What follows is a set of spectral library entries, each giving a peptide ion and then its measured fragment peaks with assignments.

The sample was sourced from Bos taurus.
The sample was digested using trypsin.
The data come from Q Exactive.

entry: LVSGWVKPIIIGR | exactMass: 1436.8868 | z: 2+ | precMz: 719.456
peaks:
(110.072, 12); (120.082, 22); (129.103, 30); (136.076, 35); (147.113, 13); (159.092, 19) immonium W
(172.072, 22); (175.120, 23) y1; (185.093, 15); (185.166, 43) a2; (201.838, 14); (201.848, 23)
(201.853, 29); (207.114, 56); (210.026, 22); (213.161, 25) b2; (232.141, 14) y2; (233.097, 19)
(235.109, 29); (243.146, 22); (261.092, 15); (271.141, 60); (302.312, 46); (331.142, 20) internal-SGW
(342.179, 23); (381.235, 13); (411.200, 17); (430.211, 14) internal-VSGW; (444.227, 13); (497.310, 13)
(515.300, 19) a5; (543.296, 24) b5; (569.860, 16) y10 2+; (613.377, 66) y11 2+; (642.364, 16) b6; (662.910, 22) y12 2+
(668.448, 100) y6; (676.365, 12); (680.427, 13); (684.765, 13); (685.099, 11); (689.935, 12)
(690.436, 13); (701.443, 23); (709.887, 23); (709.951, 29); (710.447, 96) parent-H2O 2+; (712.789, 18)
(713.117, 56); (713.450, 43); (713.788, 30); (796.544, 71) y7; (832.427, 15); (895.612, 50) y8
(896.948, 13); (909.413, 34); (949.477, 11); (962.468, 16); (1008.482, 15); (1095.517, 27)
(1138.713, 11) y10; (1149.570, 18); (1166.551, 24); (1225.748, 40) y11
Confidence: 0.99

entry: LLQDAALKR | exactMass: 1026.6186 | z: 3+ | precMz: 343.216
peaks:
(101.072, 13) immonium Q; (110.072, 5); (112.088, 6) immonium R-NH3; (115.087, 8); (120.082, 31); (129.103, 23)
(131.119, 32); (133.087, 31); (136.076, 10); (147.113, 7); (157.134, 6); (158.093, 6) y1-NH3
(159.077, 6) internal-DA-CO; (175.120, 83) y1; (177.113, 14); (181.062, 9); (183.114, 13); (187.072, 6) internal-DA
(191.119, 15); (196.145, 5); (197.129, 13); (198.088, 12); (199.181, 82) a2; (201.124, 16)
(208.098, 8); (225.124, 12); (226.083, 10); (227.067, 11); (227.176, 11) b2; (229.119, 14)
(242.151, 16) internal-LQ; (244.094, 17) internal-QD; (244.166, 6); (244.173, 6) y4 2+; (255.146, 16); (258.109, 8) internal-DAA
(272.173, 12); (279.691, 17) y5 2+; (286.189, 7) y2-NH3; (291.687, 9); (298.105, 17); (302.313, 30)
(303.215, 38) y2; (325.208, 20); (327.203, 32); (334.214, 42); (341.147, 7); (357.179, 9) internal-LQD
(369.142, 14); (392.229, 43) y7-H2O 2+; (392.719, 47) y7-NH3 2+; (401.234, 9) y7 2+; (416.300, 45) y3; (440.258, 7)
(456.295, 42); (457.776, 10) y8 2+; (460.253, 18); (465.197, 6); (466.201, 6); (487.337, 40) y4
(558.374, 63) y5; (571.322, 44); (573.337, 6); (673.402, 100) y6
Confidence: 0.99

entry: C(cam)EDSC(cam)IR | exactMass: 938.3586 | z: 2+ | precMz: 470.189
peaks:
(102.002, 7); (110.072, 18); (112.088, 4) immonium R-NH3; (114.056, 5); (116.017, 7); (116.072, 5)
(120.082, 15); (121.959, 4); (129.103, 18); (130.087, 4); (133.044, 48) a1; (136.077, 29)
(143.082, 7); (144.012, 8); (147.114, 4); (149.894, 4); (161.039, 5); (161.093, 8)
(171.077, 15); (175.120, 44) y1; (199.055, 6); (199.072, 7); (201.088, 4); (201.998, 24)
(202.007, 37); (202.012, 43); (202.017, 6); (202.019, 5); (226.120, 5); (227.049, 4)
(245.061, 4); (256.130, 4); (262.087, 46) a2; (266.115, 14); (273.055, 16); (274.094, 5)
(284.126, 19); (288.205, 7) y2; (290.082, 18) b2; (302.310, 60); (302.320, 9); (352.164, 5)
(385.174, 13); (395.682, 8); (405.109, 5) b3; (418.205, 4); (436.199, 17); (448.235, 15) y3
(461.183, 7) parent-H2O 2+; (462.236, 5); (478.264, 5); (535.269, 52) y4; (537.247, 50); (594.652, 4)
(603.275, 4); (632.284, 5) y5-H2O; (638.295, 47); (650.295, 100) y5; (739.343, 19); (742.374, 4)
(761.328, 23) y6-H2O; (779.340, 30) y6; (790.354, 7); (826.375, 7)
Confidence: 0.99